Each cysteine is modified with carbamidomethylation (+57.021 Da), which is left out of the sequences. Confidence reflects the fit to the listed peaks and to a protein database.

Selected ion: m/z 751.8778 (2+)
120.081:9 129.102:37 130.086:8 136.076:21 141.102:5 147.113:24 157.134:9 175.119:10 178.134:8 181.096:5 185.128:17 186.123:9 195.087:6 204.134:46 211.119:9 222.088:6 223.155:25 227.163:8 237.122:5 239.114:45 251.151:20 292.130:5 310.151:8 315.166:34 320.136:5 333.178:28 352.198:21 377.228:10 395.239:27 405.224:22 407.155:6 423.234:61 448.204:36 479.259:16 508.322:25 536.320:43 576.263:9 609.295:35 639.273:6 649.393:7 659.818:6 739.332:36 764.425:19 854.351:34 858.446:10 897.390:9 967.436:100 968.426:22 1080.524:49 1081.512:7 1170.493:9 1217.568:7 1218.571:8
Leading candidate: IATHILDYQDEGK
Match confidence: high, 99%
Mods: none; Molecular formula: C66H103N17O23; Bonds covered: 11 of 12; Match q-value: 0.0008; From protein: Energy-dependent translational throttle protein EttA (ettA, P0A9W4); Taxon: Escherichia coli; Measured neutral mass: 1501.741 Da; Stretches of unproven order: I1-A2
Labelled peaks: 147.113 [y1]; 204.134 [y2]; 333.178 [y3]; 448.204 [y4]; 576.263 [y5]; 739.332 [y6]; 854.351 [y7]; 967.436 [y8]; 1080.524 [y9]; 1217.568 [y10]; 609.295 [y10(2+)]; 659.818 [y11(2+)]; 185.128 [b2]; 423.234 [b4]; 536.320 [b5]; 649.393 [b6]; 764.425 [b7]; 129.102 [y1-H2O]; 130.086 [y1-NH3]; 186.123 [y2-H2O]; 315.166 [y3-H2O]; 405.224 [b4-H2O]; 157.134 [a2]; 395.239 [a4]; 508.322 [a5]; 211.119 [int TH-CO]; 223.155 [int HI-CO]; 239.114 [int TH]; 251.151 [int HI]; 292.130 [int YQ]; 310.151 [int ATH]; 352.198 [int THI]; 407.155 [int DYQ]; 479.259 [int HILD]; 136.076 [imm Y]; 1218.571 [y10+i]

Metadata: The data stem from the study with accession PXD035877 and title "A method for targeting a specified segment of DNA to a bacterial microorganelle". The specimen is from Escherichia coli. The study repurposes the Citrobacter freundii propanediol utilisation (Pdu) microcompartment, expressed in Escherichia coli, to package a specified DNA segment via an engineered LacI repressor targeted into the shell lumen. Twin-Strep-tagged microcompartments were affinity-purified, separated by SDS-PAGE, and selected gel bands were analysed by mass spectrometry to identify shell proteins and the PduD(1-18)-LacI-EGFP fusion. Sample details: strain: JW0336 (Keio collection, lacI deletion); material: affinity-purified Pdu microcompartments; treatment: L-arabinose induction; dose: 0.4% L-arabinose; time: 1 h induction; medium: M9 minimal medium with 0.2% glucose; extract: SDS-PAGE gel band tryptic digest; method: nanoLC C18, solariX XR FT-ICR, HCD MS/MS. The digesting enzyme was trypsin. The spectra were recorded with HCD fragmentation.